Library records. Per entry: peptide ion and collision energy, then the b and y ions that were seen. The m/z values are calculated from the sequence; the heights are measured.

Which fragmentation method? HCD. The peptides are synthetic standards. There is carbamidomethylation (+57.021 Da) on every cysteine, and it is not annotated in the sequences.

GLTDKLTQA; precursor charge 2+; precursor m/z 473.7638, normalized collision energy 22
171.113	44	b2
218.114	14	y2
272.160	11	b3
319.161	7	y3
365.211	3	b7²⁺
387.187	2	b4
388.711	23	y7²⁺
429.240	21	b8²⁺
432.245	2	y4
445.253	2	y8²⁺
515.282	3	b5
560.340	5	y5
628.366	10	b6
675.367	24	y6
729.414	28	b7
776.415	100	y7
857.473	9	b8

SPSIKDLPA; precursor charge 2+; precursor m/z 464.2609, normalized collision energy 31
185.092	27	b2
187.108	100	y2
272.124	9	b3
300.192	4	y3
371.211	1	b7²⁺
385.208	8	b4
419.737	2	b8²⁺
420.745	24	y8²⁺
513.303	2	b5
543.314	9	y5
628.330	19	b6
656.398	5	y6
741.414	30	b7
743.430	15	y7
840.483	2	y8

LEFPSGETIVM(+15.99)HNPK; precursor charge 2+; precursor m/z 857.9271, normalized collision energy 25
147.113	1	y1
243.134	28	b2
244.166	10	y2
358.208	6	y3
390.202	11	b3
487.255	1	b4
495.267	3	y4
614.803	2	y11²⁺
642.303	6	y5
663.330	100	y12²⁺
736.864	67	y13²⁺
741.371	6	y6
760.351	3	b7
801.385	3	y14²⁺
854.455	3	y7
955.503	7	y8
974.483	2	b9
1073.551	2	b10
1084.546	2	y9
1141.567	4	y10
1228.599	6	y11
1325.652	27	y12
1357.646	2	b12
1471.689	3	b13
1472.720	4	y13

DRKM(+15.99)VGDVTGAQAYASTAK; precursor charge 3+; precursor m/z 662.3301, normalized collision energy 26
147.113	9	y1
218.150	8	y2
319.198	10	y3
320.669	1	y6²⁺
323.671	4	b5²⁺
352.181	7	b6²⁺
400.230	3	b3
406.230	21	y4
409.695	57	b7²⁺
420.217	14	y8²⁺
455.735	7	y9²⁺
459.229	42	b8²⁺
477.267	33	y5
484.246	3	y10²⁺
509.753	46	b9²⁺
534.770	21	y11²⁺
538.264	24	b10²⁺
547.266	7	b4
573.782	41	b11²⁺
584.304	4	y12²⁺
637.812	52	b12²⁺
640.330	73	y6
641.817	2	y13²⁺
646.334	9	b5
673.330	36	b13²⁺
703.356	7	b6
711.367	100	y7
754.862	8	b14²⁺
790.380	4	b15²⁺
818.383	23	b7
833.896	3	b16²⁺
839.426	56	y8
857.427	1	y17²⁺
884.420	2	b17²⁺
910.463	24	y9
917.451	23	b8
919.939	2	b18²⁺
967.484	78	y10
1018.499	9	b9
1068.532	44	y11
1075.520	7	b10
1146.557	13	b11
1167.600	8	y12
1282.627	2	y13
1339.649	2	y14

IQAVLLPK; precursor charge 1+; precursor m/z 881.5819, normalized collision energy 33
147.113	6	y1
242.150	48	b2
244.166	55	y2
313.187	82	b3
357.250	21	y3
412.255	100	b4
470.334	12	y4
525.340	60	b5
569.402	4	y5
638.424	10	b6
640.439	5	y6
768.498	1	y7

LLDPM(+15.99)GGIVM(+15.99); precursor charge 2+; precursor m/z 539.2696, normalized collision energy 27
166.053	100	y1
227.175	10	b2
265.122	40	y2
342.202	11	b3
378.206	2	y3
492.249	5	y5
586.291	5	b5
643.312	2	b6
700.333	16	b7
736.337	13	y7
813.417	36	b8
851.364	3	y8
912.486	34	b9

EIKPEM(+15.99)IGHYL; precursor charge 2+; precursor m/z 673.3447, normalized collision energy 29
132.102	19	y1
243.134	38	b2
295.165	27	y2
432.224	21	y3
488.234	10	y8²⁺
489.246	20	y4
526.266	28	b9²⁺
552.281	60	y9²⁺
607.797	20	b10²⁺
975.460	100	y8